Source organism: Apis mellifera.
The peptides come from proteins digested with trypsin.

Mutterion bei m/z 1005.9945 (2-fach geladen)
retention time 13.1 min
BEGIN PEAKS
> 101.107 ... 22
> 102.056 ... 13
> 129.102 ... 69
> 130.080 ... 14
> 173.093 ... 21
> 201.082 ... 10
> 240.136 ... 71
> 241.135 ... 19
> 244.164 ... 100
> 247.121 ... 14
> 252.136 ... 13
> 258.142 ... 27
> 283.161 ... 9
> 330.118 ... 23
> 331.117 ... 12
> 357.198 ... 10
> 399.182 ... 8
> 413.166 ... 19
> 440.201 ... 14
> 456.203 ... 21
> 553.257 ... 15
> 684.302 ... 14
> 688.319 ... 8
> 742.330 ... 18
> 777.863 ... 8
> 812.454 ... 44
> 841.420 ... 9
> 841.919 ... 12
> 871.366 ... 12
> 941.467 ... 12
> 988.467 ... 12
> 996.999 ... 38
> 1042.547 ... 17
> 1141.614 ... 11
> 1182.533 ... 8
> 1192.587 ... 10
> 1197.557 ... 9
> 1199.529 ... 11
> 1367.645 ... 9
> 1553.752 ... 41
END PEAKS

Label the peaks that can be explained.
y2 = 244.164, y8 = 812.454, y9 = 941.467, y10 = 1042.547, y11 = 1141.614, y15 = 1553.752, y16^2+ = 841.420, b2 = 201.082, b3 = 330.118, b11 = 1199.529, b13 = 1367.645, b13^2+ = 684.302, y1-H2O = 129.102, y1-NH3 = 130.080, b4-H2O = 440.201, b11-NH3 = 1182.533, a1 = 102.056, a2 = 173.093, p-H2O^2+ = 996.999, int. EK-H2O = 240.136, int. EK = 258.142, int. TEPA = 399.182, int. PAED = 413.166, int. PATAD = 456.203, Imm-K = 101.107, int. EK-H2O isotope = 241.135, y16^2+ isotope = 841.919

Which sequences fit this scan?
1. EAEKPAEDVTEPATADLPK [99%]